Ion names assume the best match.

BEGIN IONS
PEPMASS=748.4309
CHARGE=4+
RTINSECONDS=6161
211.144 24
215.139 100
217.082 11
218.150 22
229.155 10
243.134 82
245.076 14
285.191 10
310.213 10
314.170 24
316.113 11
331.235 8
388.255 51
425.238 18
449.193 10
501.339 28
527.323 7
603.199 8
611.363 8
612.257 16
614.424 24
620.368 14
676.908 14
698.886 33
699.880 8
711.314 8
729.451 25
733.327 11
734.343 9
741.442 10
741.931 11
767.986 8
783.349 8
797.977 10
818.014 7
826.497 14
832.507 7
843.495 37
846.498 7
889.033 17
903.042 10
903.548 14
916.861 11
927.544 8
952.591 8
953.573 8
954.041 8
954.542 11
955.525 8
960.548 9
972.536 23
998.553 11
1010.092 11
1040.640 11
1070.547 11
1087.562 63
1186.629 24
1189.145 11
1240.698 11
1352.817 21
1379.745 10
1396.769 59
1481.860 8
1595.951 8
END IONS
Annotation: 218.150 y2; 331.235 y3; 388.255 y4; 501.339 y5; 614.424 y6; 729.451 y7; 843.495 y8; 972.536 y9; 1087.562 y10; 1186.629 y11; 1396.769 y13; 698.886 y13^2+; 916.861 y26^3+; 243.134 b2; 314.170 b3; 1481.860 b14; 797.977 b15^2+; 846.498 b16^2+; 903.042 b17^2+; 1010.092 b19^2+; 1189.145 b22^2+; 1070.547 y10-NH3; 1379.745 y13-NH3; 215.139 a2; 211.144 internal LP; 217.082 internal DE-CO; 245.076 internal DE; 310.213 internal PLV; 425.238 internal PLVD; 903.548 b17^2+ iso1
Possible identities: {"LEAAGLTLKDVEKLLPLVDENDLIGLAK": "99%"}
Mods: none | Error: -0.2 ppm | Explained intensity: 69% | Bonds covered: 15 of 27 | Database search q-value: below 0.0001 | Protein match: Uncharacterized protein (Esi_0042_0127, D7G0T4) | Residues: 73-100 | Species: Ectocarpus siliculosus | Residues the ladder does not order: L1-E2, A4-L14, A27-K28

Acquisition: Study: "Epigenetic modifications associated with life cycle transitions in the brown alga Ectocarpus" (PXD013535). The sample material stems from Ectocarpus siliculosus. Recorded for this sample: strain: Ec32; material: histones from isolated nuclei; extract: acid-extracted histones, SDS-PAGE gel band, protease digest. Protease for the digest: trypsin. Mass spectrometer: Q Exactive HF-X. Fragmentation method: HCD.